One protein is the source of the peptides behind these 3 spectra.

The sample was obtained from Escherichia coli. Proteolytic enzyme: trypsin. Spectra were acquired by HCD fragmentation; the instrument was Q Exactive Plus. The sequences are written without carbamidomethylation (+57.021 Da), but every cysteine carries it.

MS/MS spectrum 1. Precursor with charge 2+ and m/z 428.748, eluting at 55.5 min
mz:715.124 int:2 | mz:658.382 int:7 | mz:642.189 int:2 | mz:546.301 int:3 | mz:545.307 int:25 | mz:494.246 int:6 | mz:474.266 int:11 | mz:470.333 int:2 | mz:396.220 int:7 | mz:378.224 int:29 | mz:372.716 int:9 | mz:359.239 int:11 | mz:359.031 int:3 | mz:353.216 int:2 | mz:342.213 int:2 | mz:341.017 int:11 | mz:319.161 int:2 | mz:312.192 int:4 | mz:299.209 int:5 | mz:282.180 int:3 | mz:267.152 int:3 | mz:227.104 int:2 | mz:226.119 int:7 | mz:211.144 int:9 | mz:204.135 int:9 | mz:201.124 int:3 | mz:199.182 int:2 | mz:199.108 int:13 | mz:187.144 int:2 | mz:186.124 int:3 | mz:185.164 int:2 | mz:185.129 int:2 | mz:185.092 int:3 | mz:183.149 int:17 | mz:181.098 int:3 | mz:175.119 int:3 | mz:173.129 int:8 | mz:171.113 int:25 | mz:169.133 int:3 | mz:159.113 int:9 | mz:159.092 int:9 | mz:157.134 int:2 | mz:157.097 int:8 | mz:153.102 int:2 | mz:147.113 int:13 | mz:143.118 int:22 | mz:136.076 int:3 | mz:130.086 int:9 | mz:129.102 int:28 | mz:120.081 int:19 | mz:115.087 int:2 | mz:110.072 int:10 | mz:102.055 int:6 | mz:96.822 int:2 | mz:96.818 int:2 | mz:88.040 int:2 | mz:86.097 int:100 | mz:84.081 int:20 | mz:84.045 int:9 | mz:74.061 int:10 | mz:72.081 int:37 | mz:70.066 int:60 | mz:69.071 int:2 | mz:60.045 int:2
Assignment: TPIADLAR
Confidence: 0.99
Peaks accounted for:
mz:715.124 int:2 (?) | mz:658.382 int:7 (y6) | mz:642.189 int:2 (?) | mz:546.301 int:3 (?) | mz:545.307 int:25 (y5) | mz:494.246 int:6 (?) | mz:474.266 int:11 (y4) | mz:470.333 int:2 (?) | mz:396.220 int:7 (?) | mz:378.224 int:29 (y7(2+)) | mz:372.716 int:9 (?) | mz:359.239 int:11 (y3) | mz:359.031 int:3 (?) | mz:353.216 int:2 (?) | mz:342.213 int:2 (y3-NH3) | mz:341.017 int:11 (?) | mz:319.161 int:2 (?) | mz:312.192 int:4 (b3) | mz:299.209 int:5 (?) | mz:282.180 int:3 (internal PIA) | mz:267.152 int:3 (?) | mz:227.104 int:2 (?) | mz:226.119 int:7 (?) | mz:211.144 int:9 (internal PI) | mz:204.135 int:9 (?) | mz:201.124 int:3 (?) | mz:199.182 int:2 (?) | mz:199.108 int:13 (b2) | mz:187.144 int:2 (?) | mz:186.124 int:3 (?) | mz:185.164 int:2 (?) | mz:185.129 int:2 (internal IA) | mz:185.092 int:3 (?) | mz:183.149 int:17 (internal PI-CO) | mz:181.098 int:3 (b2-H2O) | mz:175.119 int:3 (y1) | mz:173.129 int:8 (?) | mz:171.113 int:25 (a2) | mz:169.133 int:3 (?) | mz:159.113 int:9 (?) | mz:159.092 int:9 (?) | mz:157.134 int:2 (internal IA-CO) | mz:157.097 int:8 (?) | mz:153.102 int:2 (?) | mz:147.113 int:13 (?) | mz:143.118 int:22 (?) | mz:136.076 int:3 (?) | mz:130.086 int:9 (?) | mz:129.102 int:28 (?) | mz:120.081 int:19 (?) | mz:115.087 int:2 (?) | mz:110.072 int:10 (?) | mz:102.055 int:6 (?) | mz:96.822 int:2 (?) | mz:96.818 int:2 (?) | mz:88.040 int:2 (imm(D)) | mz:86.097 int:100 (imm(L/I)) | mz:84.081 int:20 (?) | mz:84.045 int:9 (?) | mz:74.061 int:10 (a1) | mz:72.081 int:37 (?) | mz:70.066 int:60 (imm(P)) | mz:69.071 int:2 (?) | mz:60.045 int:2 (?)

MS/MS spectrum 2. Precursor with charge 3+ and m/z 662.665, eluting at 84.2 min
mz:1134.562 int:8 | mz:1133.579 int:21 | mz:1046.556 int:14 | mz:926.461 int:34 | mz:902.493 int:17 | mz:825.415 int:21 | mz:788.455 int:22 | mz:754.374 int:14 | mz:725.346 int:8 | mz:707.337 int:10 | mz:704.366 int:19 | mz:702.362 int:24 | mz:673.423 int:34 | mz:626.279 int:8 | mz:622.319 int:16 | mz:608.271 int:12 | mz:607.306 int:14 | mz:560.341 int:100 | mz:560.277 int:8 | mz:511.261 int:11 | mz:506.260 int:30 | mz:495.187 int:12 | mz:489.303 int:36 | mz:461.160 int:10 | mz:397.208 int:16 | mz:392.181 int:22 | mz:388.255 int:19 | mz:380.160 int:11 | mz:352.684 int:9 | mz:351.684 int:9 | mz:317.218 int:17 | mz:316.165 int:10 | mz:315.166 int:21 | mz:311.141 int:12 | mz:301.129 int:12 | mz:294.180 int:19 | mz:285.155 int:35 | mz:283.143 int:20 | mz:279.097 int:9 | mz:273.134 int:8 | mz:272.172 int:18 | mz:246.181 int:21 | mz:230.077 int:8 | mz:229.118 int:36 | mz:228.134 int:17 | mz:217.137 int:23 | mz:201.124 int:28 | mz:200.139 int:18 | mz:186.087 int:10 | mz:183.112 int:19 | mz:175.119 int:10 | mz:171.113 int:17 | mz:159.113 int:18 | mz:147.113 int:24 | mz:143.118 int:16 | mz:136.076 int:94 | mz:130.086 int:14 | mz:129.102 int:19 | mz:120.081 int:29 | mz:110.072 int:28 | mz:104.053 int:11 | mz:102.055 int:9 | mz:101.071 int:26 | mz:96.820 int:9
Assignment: LDYFSVQSGSNDIATAAVK
Confidence: 0.99
Peaks accounted for:
mz:1134.562 int:8 (?) | mz:1133.579 int:21 (y12) | mz:1046.556 int:14 (y11) | mz:926.461 int:34 (?) | mz:902.493 int:17 (y9) | mz:825.415 int:21 (?) | mz:788.455 int:22 (y8) | mz:754.374 int:14 (?) | mz:725.346 int:8 (b6) | mz:707.337 int:10 (b6-H2O) | mz:704.366 int:19 (?) | mz:702.362 int:24 (?) | mz:673.423 int:34 (y7) | mz:626.279 int:8 (b5) | mz:622.319 int:16 (y13-H2O(2+)) | mz:608.271 int:12 (b5-H2O) | mz:607.306 int:14 (?) | mz:560.341 int:100 (y6) | mz:560.277 int:8 (?) | mz:511.261 int:11 (?) | mz:506.260 int:30 (?) | mz:495.187 int:12 (?) | mz:489.303 int:36 (y5) | mz:461.160 int:10 (?) | mz:397.208 int:16 (?) | mz:392.181 int:22 (b3) | mz:388.255 int:19 (y4) | mz:380.160 int:11 (?) | mz:352.684 int:9 (?) | mz:351.684 int:9 (?) | mz:317.218 int:17 (y3) | mz:316.165 int:10 (?) | mz:315.166 int:21 (internal SVQ) | mz:311.141 int:12 (internal YF) | mz:301.129 int:12 (?) | mz:294.180 int:19 (?) | mz:285.155 int:35 (?) | mz:283.143 int:20 (internal YF-CO) | mz:279.097 int:9 (internal DY) | mz:273.134 int:8 (?) | mz:272.172 int:18 (?) | mz:246.181 int:21 (y2) | mz:230.077 int:8 (internal ND) | mz:229.118 int:36 (b2) | mz:228.134 int:17 (internal VQ) | mz:217.137 int:23 (?) | mz:201.124 int:28 (a2) | mz:200.139 int:18 (internal VQ-CO) | mz:186.087 int:10 (?) | mz:183.112 int:19 (?) | mz:175.119 int:10 (?) | mz:171.113 int:17 (?) | mz:159.113 int:18 (y3(2+)) | mz:147.113 int:24 (y1) | mz:143.118 int:16 (?) | mz:136.076 int:94 (imm(Y)) | mz:130.086 int:14 (y1-NH3) | mz:129.102 int:19 (y1-H2O) | mz:120.081 int:29 (imm(F)) | mz:110.072 int:28 (?) | mz:104.053 int:11 (?) | mz:102.055 int:9 (?) | mz:101.071 int:26 (imm(Q)) | mz:96.820 int:9 (?)
Probable second peptide in the scan: VANLTAFTPDFK (2+), giving 171.113: b2 | 285.155: b3 | 294.180: y2 | 506.260: y4 | 607.306: y5 | 754.374: y6 | 825.415: y7 | 926.461: y8

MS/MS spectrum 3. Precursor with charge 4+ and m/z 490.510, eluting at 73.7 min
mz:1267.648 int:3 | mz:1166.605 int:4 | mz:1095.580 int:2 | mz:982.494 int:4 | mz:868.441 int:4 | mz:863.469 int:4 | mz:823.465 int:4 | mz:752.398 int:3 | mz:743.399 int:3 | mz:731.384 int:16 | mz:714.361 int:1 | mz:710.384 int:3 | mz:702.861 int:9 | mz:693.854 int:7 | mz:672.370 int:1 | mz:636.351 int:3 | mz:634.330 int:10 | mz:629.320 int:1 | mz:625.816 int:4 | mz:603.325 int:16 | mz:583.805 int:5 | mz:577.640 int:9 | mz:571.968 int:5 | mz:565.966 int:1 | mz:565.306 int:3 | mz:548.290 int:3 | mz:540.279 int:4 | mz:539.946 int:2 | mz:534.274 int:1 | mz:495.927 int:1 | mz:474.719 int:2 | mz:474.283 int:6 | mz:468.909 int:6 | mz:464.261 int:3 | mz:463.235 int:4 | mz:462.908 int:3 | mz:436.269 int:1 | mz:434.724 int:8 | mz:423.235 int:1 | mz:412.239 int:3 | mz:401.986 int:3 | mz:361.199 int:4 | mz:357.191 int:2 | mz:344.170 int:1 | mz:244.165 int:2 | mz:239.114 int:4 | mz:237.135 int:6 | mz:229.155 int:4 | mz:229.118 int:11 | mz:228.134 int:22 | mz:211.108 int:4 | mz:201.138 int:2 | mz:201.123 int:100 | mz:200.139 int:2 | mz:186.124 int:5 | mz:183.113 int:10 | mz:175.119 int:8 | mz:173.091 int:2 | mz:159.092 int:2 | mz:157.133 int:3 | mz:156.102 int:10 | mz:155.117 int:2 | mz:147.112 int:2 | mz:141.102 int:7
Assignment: DILNVHTAINHQEIWR
Confidence: 0.99
Peaks accounted for:
mz:1267.648 int:3 (y10) | mz:1166.605 int:4 (y9) | mz:1095.580 int:2 (y8) | mz:982.494 int:4 (y7) | mz:868.441 int:4 (y6) | mz:863.469 int:4 (?) | mz:823.465 int:4 (?) | mz:752.398 int:3 (y12(2+)) | mz:743.399 int:3 (?) | mz:731.384 int:16 (y5) | mz:714.361 int:1 (y5-NH3) | mz:710.384 int:3 (?) | mz:702.861 int:9 (y11(2+)) | mz:693.854 int:7 (y11-H2O(2+)) | mz:672.370 int:1 (?) | mz:636.351 int:3 (?) | mz:634.330 int:10 (y10(2+)) | mz:629.320 int:1 (?) | mz:625.816 int:4 (y10-NH3(2+)) | mz:603.325 int:16 (y4) | mz:583.805 int:5 (y9(2+)) | mz:577.640 int:9 (y14(3+)) | mz:571.968 int:5 (?) | mz:565.966 int:1 (?) | mz:565.306 int:3 (?) | mz:548.290 int:3 (y8(2+)) | mz:540.279 int:4 (y13(3+) isotope) | mz:539.946 int:2 (y13(3+)) | mz:534.274 int:1 (?) | mz:495.927 int:1 (?) | mz:474.719 int:2 (?) | mz:474.283 int:6 (y3) | mz:468.909 int:6 (y11(3+)) | mz:464.261 int:3 (internal LNVH) | mz:463.235 int:4 (?) | mz:462.908 int:3 (?) | mz:436.269 int:1 (?) | mz:434.724 int:8 (y6(2+)) | mz:423.235 int:1 (internal HTAI) | mz:412.239 int:3 (?) | mz:401.986 int:3 (?) | mz:361.199 int:4 (y2) | mz:357.191 int:2 (y5-H2O(2+)) | mz:344.170 int:1 (y2-NH3) | mz:244.165 int:2 (?) | mz:239.114 int:4 (internal HT) | mz:237.135 int:6 (internal VH) | mz:229.155 int:4 (?) | mz:229.118 int:11 (b2) | mz:228.134 int:22 (internal LN) | mz:211.108 int:4 (b2-H2O) | mz:201.138 int:2 (?) | mz:201.123 int:100 (a2) | mz:200.139 int:2 (internal LN-CO) | mz:186.124 int:5 (?) | mz:183.113 int:10 (?) | mz:175.119 int:8 (y1) | mz:173.091 int:2 (internal TA) | mz:159.092 int:2 (imm(W)) | mz:157.133 int:3 (?) | mz:156.102 int:10 (?) | mz:155.117 int:2 (?) | mz:147.112 int:2 (?) | mz:141.102 int:7 (?)

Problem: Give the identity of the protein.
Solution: 2-isopropylmalate synthase (leuA, Q8X9Z8).

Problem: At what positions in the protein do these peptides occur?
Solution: TPIADLAR (146-153), DILNVHTAINHQEIWR (253-268), LDYFSVQSGSNDIATAAVK (393-411).

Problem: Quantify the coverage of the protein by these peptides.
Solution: 43 out of 523 residues (8%).